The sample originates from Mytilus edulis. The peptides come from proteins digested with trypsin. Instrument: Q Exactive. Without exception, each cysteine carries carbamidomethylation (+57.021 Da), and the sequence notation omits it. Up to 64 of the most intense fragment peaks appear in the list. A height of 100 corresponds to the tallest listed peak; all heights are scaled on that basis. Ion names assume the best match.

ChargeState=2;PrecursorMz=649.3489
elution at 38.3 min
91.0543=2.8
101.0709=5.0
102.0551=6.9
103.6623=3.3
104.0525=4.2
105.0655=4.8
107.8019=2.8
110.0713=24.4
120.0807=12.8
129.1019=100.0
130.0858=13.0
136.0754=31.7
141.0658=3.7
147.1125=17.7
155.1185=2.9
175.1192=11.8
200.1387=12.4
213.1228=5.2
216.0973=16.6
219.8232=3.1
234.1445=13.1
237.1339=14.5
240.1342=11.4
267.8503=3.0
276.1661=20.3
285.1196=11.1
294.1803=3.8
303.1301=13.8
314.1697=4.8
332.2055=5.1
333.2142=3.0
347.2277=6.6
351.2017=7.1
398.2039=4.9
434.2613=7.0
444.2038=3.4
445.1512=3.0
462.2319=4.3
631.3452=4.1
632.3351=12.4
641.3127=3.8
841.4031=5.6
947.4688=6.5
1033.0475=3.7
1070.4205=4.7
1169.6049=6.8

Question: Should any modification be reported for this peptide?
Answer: Modifications to report: none.

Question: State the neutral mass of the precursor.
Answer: The neutral mass is 1296.683 Da, from (m/z − 1.00728) × 2.

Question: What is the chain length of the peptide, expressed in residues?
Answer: The peptide is 11 residues long.

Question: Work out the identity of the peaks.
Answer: 129.10 y(1)-H2O | 147.11 y(1) | 130.09 y(1)-NH3 | 120.08 immonium F | 200.14 b(2) | 351.20 y(3) | 102.06 immonium E | 841.40 y(7) | 294.18 y(2)

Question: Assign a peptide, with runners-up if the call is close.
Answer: KAEKDEFVGFK
Reliability: 90%

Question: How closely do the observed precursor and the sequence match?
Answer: The m/z calculates to 649.3430, so the error is +9.1 ppm.